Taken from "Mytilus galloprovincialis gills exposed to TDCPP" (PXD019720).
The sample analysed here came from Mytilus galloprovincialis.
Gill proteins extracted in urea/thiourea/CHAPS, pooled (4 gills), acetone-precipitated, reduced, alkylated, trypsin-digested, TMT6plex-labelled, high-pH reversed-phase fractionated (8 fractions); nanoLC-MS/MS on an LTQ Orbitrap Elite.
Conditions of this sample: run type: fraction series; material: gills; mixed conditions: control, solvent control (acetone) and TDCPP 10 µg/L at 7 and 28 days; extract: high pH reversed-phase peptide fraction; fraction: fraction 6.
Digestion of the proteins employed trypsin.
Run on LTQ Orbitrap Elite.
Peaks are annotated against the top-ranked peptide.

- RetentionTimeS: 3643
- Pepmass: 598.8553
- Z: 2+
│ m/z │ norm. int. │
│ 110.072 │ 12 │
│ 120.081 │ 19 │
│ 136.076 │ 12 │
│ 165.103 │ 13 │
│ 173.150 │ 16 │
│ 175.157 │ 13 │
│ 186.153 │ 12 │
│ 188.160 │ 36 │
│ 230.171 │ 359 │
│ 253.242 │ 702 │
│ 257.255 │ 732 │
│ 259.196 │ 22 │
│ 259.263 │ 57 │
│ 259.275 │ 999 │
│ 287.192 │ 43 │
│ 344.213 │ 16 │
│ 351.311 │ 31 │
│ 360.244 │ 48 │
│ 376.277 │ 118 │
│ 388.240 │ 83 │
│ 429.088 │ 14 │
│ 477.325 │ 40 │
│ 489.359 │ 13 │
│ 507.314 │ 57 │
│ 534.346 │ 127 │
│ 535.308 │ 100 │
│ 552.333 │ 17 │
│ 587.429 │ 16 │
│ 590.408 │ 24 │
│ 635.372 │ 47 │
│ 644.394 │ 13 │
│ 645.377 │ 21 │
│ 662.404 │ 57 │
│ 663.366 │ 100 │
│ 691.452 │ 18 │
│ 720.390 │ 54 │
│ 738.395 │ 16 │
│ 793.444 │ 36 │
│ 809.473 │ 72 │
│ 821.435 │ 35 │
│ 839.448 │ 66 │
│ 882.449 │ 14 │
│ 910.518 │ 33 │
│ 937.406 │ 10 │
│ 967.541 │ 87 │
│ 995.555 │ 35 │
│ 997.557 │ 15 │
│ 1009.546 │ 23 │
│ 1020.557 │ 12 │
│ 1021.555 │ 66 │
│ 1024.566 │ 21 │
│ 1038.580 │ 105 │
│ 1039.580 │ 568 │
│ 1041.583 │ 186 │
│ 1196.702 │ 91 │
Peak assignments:
- y1, 376.277
- y2, 477.325
- y3, 534.346
- y4, 662.404
- y5, 809.473
- y6, 910.518
- b1, 287.192
- b2, 388.240
- b3, 535.308
- b4, 663.366
- b5, 720.390
- b6, 821.435
- y4-H2O, 644.394
- y4-NH3, 645.377
- a1, 259.196
- a2, 360.244
- a3, 507.314
- a4, 635.372
- a6, 793.444
- prec, 1196.702
- imm(F), 120.081
- tag ion, 230.171
Best hit: [TMT6plex]-GTFQGTK[TMT6plex] - 99%
Modifications: a TMT 6/10/11-plex tag on the N-terminus and a TMT 6/10/11-plex tag on K7
Formula: C48[13C]8H91N11[15N]2O15
Theoretical neutral mass: 1195.6967 Da
Error: -0.5 ppm
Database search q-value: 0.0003
Protein: Acylphosphatase (MGAL_10B006943, A0A8B6DM29)
Precursor neutral mass: 1195.696 Da